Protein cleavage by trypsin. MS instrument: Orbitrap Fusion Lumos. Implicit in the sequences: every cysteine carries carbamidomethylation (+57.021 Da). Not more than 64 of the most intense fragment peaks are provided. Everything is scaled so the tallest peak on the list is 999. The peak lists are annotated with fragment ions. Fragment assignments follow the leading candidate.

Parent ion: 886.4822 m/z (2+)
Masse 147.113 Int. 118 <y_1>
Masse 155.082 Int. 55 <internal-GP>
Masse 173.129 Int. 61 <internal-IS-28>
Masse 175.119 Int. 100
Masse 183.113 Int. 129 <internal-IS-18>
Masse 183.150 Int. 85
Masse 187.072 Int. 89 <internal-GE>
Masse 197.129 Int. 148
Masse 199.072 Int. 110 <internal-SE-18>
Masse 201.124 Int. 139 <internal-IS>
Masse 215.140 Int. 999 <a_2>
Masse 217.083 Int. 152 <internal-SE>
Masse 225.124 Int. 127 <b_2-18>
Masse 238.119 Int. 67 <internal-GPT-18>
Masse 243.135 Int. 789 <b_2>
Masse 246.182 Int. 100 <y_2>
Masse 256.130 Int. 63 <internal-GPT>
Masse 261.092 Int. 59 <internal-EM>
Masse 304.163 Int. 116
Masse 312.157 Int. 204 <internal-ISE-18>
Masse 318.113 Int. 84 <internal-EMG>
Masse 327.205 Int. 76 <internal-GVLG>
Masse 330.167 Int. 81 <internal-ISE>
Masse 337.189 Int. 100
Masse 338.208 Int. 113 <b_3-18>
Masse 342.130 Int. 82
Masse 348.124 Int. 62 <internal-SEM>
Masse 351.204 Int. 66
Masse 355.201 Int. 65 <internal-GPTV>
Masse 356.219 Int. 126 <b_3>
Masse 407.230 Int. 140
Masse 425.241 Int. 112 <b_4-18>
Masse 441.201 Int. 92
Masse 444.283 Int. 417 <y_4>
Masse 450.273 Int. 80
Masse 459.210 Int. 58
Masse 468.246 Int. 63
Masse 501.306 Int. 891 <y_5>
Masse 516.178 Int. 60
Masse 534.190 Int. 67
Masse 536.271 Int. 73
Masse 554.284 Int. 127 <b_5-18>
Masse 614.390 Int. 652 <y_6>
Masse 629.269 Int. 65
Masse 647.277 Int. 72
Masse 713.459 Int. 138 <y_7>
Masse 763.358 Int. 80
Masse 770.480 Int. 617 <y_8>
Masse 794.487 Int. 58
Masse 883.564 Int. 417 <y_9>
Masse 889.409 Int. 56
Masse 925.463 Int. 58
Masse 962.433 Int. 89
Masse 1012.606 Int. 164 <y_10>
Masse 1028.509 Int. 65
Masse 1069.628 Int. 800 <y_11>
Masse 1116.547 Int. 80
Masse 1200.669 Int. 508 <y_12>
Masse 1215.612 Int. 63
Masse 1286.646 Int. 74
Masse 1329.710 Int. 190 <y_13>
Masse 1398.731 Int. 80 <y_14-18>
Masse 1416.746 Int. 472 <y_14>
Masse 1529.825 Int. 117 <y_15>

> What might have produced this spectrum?
EIISEMGELGVLGPTVK (confidence 99%)

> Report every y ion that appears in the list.
y1, y2, y4, y5, y6, y7, y8, y9, y10, y11, y12, y13, y14 and y15.

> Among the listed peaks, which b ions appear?
b2 and b3.

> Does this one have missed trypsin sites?
Zero missed sites.

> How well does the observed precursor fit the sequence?
The calculated value is m/z 886.4791, and the resulting error is +3.4 ppm.